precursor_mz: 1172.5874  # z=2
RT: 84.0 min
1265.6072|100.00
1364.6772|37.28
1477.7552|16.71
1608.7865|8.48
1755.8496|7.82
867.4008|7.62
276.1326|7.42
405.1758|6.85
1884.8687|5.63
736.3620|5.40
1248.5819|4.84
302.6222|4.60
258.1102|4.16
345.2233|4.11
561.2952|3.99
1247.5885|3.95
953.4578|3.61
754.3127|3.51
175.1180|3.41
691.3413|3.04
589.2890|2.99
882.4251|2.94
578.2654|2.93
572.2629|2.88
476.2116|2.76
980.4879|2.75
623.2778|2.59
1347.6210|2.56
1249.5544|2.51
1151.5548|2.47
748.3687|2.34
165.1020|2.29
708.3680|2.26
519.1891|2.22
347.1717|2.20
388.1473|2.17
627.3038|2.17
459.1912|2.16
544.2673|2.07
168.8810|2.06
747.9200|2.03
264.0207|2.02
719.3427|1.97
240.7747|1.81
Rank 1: LAFQEFMIVPNTASSFSEGLR, probability 99%
Precursor error: +1.4 ppm; Matched intensity: 83%; Bonds covered: 11 of 20; From protein: Enolase (ASPBRDRAFT_129036, A0A1L9UGE4); Taxon: Aspergillus brasiliensis; Stretches of unproven order: L1-E5, P10-T12, S17-E18, G19-L20
Peak labels: 175.1180 = y1 | 276.1326 = int(FQ) | 345.2233 = y3 | 347.1717 = int(AFQ) | 405.1758 = int(FQE) | 476.2116 = int(AFQE) | 544.2673 = y5-NH3 | 561.2952 = y5 | 572.2629 = b5-NH3 | 589.2890 = b5 | 691.3413 = y6-NH3 | 708.3680 = y6 | 719.3427 = b6-NH3 | 736.3620 = b6 | 867.4008 = b7 | 882.4251 = y8 | 953.4578 = y9 | 980.4879 = b8 | 1247.5885 = y12-H2O | 1248.5819 = y12-NH3 | 1265.6072 = y12 | 1347.6210 = y13-NH3 | 1364.6772 = y13 | 1477.7552 = y14 | 1608.7865 = y15 | 1755.8496 = y16

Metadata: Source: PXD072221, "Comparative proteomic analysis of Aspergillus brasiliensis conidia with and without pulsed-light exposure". This sample is of Aspergillus brasiliensis CBS 101740 origin. Conditions of this sample: strain: CBS 101740; material: conidia; treatment: pulsed light; dose: 1.24 J/cm2. Digested with trypsin. MS/MS acquired on Q Exactive HF.